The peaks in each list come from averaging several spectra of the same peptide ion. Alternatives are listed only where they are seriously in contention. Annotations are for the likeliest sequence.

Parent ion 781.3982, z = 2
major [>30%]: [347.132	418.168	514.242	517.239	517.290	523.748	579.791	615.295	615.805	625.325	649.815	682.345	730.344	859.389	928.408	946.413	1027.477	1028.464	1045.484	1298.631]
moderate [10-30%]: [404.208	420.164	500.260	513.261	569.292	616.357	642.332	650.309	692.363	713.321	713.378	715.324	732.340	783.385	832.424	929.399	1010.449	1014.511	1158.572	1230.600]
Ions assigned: b3 at 347.132, y4 at 404.208, b4 at 418.168, y5-NH3 at 500.260, b5 at 517.239, y5 at 517.290, y6 at 616.357, b7-NH3 at 713.321, b7 at 730.344, y8 at 832.424, b8 at 859.389, b9-H2O at 928.408, b9-NH3 at 929.399, b9 at 946.413, b10-H2O at 1027.477, b10-NH3 at 1028.464, b10 at 1045.484, b11 at 1158.572, b13-H2O at 1298.631
Match: NTMAVNVESVIASIN, very strong
Backbone bonds with an ion: 8 of 14
Residues the ladder does not order: N1-M3, N6-V7, A12-N15

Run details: Derived from Zea mays. MS/MS fragmentation: CID.